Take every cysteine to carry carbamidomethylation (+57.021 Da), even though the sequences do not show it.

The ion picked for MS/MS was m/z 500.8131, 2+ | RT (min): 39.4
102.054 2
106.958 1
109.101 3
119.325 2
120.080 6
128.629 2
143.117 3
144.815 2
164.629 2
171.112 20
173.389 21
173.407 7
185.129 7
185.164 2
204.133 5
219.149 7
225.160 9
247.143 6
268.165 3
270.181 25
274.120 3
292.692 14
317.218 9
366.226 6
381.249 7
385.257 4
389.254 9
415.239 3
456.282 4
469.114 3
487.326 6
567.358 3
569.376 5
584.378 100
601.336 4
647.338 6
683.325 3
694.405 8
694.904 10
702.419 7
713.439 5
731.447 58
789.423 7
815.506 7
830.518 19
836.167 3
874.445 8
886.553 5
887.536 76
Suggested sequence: IGVFPGILGK
Confidence: confident, 99%
Modified residues: none; Theoretical neutral mass: 999.6117 Da; From protein: Putrescine importer PuuP (puuP2, A0A0D8FT12)
Matched peaks:
120.080,immonium F
143.117,a2
171.112,b2
204.133,y2
219.149,VF-28 internal
247.143,VF internal
268.165,PGI internal
270.181,b3
292.692,y6^2+
317.218,y3
366.226,y7^2+
381.249,PGIL internal
487.326,y5
584.378,y6
731.447,y7
830.518,y8
887.536,y9

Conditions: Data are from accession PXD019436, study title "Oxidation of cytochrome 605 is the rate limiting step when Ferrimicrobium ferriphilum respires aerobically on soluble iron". Species sampled: Ferrimicrobium acidiphilum DSM 19497. Conditions of this sample: run type: fraction series; strain: DSM 19497; material: cells; fraction: basic reverse phase fraction 04. For digestion, trypsin was used. Instrument used: Orbitrap Fusion. Fragmentation used: HCD.